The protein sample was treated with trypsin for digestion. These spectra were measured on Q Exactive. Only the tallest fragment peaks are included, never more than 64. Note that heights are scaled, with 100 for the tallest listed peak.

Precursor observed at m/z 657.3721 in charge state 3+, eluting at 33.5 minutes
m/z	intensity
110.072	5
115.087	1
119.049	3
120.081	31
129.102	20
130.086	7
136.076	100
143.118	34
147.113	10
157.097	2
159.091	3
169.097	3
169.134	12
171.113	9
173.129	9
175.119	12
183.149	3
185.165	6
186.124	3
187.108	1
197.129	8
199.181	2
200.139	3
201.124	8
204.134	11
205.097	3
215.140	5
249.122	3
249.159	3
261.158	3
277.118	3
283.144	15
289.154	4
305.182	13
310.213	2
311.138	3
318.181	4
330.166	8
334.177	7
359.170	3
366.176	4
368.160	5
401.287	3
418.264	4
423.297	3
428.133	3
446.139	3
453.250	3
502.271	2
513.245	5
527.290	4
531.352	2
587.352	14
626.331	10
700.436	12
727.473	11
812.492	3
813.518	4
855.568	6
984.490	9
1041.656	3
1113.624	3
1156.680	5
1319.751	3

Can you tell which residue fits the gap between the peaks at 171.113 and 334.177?
The match is tyrosine (Y): gap 163.064, residue mass 163.063.

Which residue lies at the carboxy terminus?
Lysine (K).

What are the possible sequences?
- GLYFGLYDSVKPVLLTGK 0.99

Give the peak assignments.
{"y(1)": 147.113, "y(2)": 204.134, "y(3)": 305.182, "y(4)": 418.264, "y(5)": 531.352, "y(7)": 727.473, "y(8)": 855.568, "y(10)": 1041.656, "y(11)": 1156.680, "y(12)": 1319.751, "b(2)": 171.113, "b(3)": 334.177, "y(1)-18": 129.102, "y(1)-17": 130.086, "y(2)-18": 186.124, "y(2)-17": 187.108, "y(4)-17^2+": 201.124, "a(2)": 143.118, "internal PV-28": 169.134, "internal PV": 197.129, "internal FG": 205.097, "internal LT": 215.140, "internal YF-28": 283.144, "internal PVL": 310.213, "internal YF": 311.138, "internal FGL": 318.181, "internal YFG": 368.160, "internal PVLL": 423.297, "Imm-F": 120.081, "Imm-Y": 136.076}

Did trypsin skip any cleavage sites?
Missed sites: 0.

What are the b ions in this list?
b2 and b3.